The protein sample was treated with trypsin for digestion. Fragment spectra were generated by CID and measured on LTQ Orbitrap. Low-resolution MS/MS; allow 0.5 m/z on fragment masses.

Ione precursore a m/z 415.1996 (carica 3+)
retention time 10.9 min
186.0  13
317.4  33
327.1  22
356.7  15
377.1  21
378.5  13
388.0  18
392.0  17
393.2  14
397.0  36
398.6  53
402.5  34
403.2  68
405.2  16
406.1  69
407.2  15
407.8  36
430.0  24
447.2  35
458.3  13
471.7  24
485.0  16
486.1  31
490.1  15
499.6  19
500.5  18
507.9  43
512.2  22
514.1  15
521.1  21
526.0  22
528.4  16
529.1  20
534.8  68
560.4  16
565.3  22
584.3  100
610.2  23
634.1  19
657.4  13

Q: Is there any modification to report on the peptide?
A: Yes, as follows: oxidation on M6.

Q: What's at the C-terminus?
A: Residue: arginine (R).

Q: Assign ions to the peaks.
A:
447.2	y4
610.2	y5 +Y
407.8	y7(2+) +GM[Oxidation]
471.7	y8(2+) +Q
521.1	y9(2+) +V
634.1	b6
317.4	b6(2+)
499.6	b9(2+) +YNS

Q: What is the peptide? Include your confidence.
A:
1) TTVQGM[Oxidation]YNSAR (very strong, 99%)

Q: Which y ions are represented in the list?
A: y4, y5, y7, y8 and y9.

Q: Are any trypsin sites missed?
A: None present.

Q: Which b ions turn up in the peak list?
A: b6 and b9.

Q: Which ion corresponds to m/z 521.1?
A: The ion observed at m/z 521.1 is y9(2+). It represents the last 9 residues (VQGMYNSAR), charge 2+.